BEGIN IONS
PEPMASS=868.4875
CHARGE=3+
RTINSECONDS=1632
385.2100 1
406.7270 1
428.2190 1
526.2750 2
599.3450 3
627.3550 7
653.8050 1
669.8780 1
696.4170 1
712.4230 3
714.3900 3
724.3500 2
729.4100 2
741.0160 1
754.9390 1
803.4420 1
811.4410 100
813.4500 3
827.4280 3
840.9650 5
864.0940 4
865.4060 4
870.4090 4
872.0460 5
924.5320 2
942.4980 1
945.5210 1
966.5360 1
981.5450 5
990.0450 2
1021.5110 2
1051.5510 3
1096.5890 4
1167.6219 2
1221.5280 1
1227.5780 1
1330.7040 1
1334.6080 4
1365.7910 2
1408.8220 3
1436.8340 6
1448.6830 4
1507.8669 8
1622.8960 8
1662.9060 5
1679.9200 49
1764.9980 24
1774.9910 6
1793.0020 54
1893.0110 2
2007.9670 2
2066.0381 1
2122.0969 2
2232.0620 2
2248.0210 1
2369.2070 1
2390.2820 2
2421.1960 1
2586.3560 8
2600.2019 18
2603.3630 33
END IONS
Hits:
- VLGDTLLTKPVDIAADGLPSPNQLR, 99%
Formula: C115H195N31O37; Monoisotopic mass: 2602.4330 Da; Share of listed intensity explained: 67%; Backbone bonds with an ion: 11 of 24; Protein: 1-phosphatidylinositol 4,5-bisphosphate phosphodiesterase gamma-1 (Plcg1, Q62077); Taxon: Mus musculus; Precursor neutral mass: 2602.441 Da; Order not shown by the fragments: V1-D4, T5-L6, T8-I13, P21-R25
What each peak is: 385.2100 -> b4; 599.3450 -> b6; 627.3550 -> y5; 712.4230 -> b7; 714.3900 -> y6; 803.4420 -> b16-NH3++; 811.4410 -> y7; 924.5320 -> y8; 945.5210 -> b19++; 981.5450 -> y9; 1096.5890 -> y10; 1167.6219 -> y11; 1365.7910 -> b13; 1436.8340 -> b14; 1507.8669 -> b15; 1622.8960 -> b16; 1679.9200 -> b17; 1764.9980 -> a18; 1774.9910 -> b18-H2O; 1793.0020 -> b18

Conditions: Origin (species): Mus musculus. Experimental condition: extract: BONCAT-labelled protein enrichment (DBCO beads). Digestion of the proteins employed trypsin. Which instrument? timsTOF Pro.